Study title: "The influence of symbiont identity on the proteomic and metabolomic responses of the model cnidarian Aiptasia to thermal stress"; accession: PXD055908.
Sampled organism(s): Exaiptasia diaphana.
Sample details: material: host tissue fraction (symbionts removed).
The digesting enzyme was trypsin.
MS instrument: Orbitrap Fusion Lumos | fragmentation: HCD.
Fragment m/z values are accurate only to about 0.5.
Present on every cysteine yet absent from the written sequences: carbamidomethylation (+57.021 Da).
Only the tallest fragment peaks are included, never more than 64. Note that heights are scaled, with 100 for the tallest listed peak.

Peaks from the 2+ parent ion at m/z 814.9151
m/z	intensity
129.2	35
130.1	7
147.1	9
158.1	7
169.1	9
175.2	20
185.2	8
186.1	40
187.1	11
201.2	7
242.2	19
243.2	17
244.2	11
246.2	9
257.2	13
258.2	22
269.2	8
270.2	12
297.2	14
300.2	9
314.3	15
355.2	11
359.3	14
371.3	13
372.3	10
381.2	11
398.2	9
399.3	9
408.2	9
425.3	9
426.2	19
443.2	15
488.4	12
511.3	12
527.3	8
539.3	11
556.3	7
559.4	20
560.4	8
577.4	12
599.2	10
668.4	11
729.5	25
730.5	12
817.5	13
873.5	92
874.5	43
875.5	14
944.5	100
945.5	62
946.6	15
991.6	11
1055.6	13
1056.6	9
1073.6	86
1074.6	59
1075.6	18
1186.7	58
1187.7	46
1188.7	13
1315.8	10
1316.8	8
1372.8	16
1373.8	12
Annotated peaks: 175.2 y1 | 246.2 y2 | 359.3 y3 | 488.4 y4 | 559.4 y5 | 729.5 y7 | 873.5 y9 | 944.5 y10 | 1073.6 y11 | 1186.7 y12 | 1315.8 y13 | 1372.8 y14 | 186.1 b2 | 257.2 b3 | 314.3 b4 | 443.2 b5 | 556.3 b6 | 1055.6 y11-H2O | 169.1 b2-NH3 | 297.2 b4-NH3 | 425.3 b5-H2O | 426.2 b5-NH3 | 539.3 b6-NH3 | 668.4 b7-NH3 | 560.4 y5 13C | 730.5 y7 13C | 874.5 y9 13C | 945.5 y10 13C | 1074.6 y11 13C | 1187.7 y12 13C | 1316.8 y13 13C | 1373.8 y14 13C
Interpretation: ANAGELEAGSGLAELAR (confidence 99%)
Mods: none; Molecular formula: C67H113N21O26; Monoisotopic mass: 1627.8166 Da; Intensity explained: 70%; Bond coverage: 13 of 16; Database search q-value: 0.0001; Protein: EF-hand domain-containing protein (A0A913XUA2); Residues: 111-127; Organism: Exaiptasia diaphana